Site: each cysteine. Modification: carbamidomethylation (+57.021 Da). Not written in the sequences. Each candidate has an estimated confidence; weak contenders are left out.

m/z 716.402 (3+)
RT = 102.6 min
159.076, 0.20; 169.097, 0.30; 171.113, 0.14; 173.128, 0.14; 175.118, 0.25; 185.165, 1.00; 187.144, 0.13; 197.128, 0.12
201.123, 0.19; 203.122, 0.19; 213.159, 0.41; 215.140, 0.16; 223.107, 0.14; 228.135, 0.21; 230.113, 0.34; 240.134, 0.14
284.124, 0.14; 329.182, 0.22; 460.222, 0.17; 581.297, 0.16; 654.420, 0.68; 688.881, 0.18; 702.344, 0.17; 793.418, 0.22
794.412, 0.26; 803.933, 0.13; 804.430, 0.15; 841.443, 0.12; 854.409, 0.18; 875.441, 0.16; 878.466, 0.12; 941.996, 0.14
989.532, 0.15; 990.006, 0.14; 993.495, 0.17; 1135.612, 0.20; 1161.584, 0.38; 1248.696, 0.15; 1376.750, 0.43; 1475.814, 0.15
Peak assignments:
ion	m/z
y6	654.420
y10	1135.612
y11	1248.696
y13	1376.750
y13++	688.881
y14	1475.814
y15++	803.933
b2	213.159
y9-NH3	989.532
a2	185.165
int(GAV)	228.135
int(TGA)	230.113
int(VTGA)	329.182
y15++ 13C	804.430
Possible identities:
1) IVTGAVMVGAIETNHPPVTLK (90%)
Modified residues: none | Elemental formula: C96H163N25O28S | Monoisotopic mass: 2146.1820 Da | Protein: Periplasmic tricarboxylate binding receptor (TctC) (tctC, Q1LHF5) | Residues whose order the peaks leave open: I1-V2, T3-V6, G9-A10, E12-H15, P16-K21

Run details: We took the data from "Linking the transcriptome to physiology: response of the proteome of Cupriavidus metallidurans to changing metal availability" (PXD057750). The sample derives from Cupriavidus metallidurans CH34. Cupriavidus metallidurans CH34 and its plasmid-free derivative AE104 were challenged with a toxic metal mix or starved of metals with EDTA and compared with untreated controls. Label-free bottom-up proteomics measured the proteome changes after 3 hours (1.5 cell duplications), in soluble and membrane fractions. Conditions of this sample: medium: Tris-buffered mineral salt medium with sodium gluconate. Proteolysis was carried out with trypsin. Acquisition details: instrument Orbitrap Exploris 480, fragmentation HCD.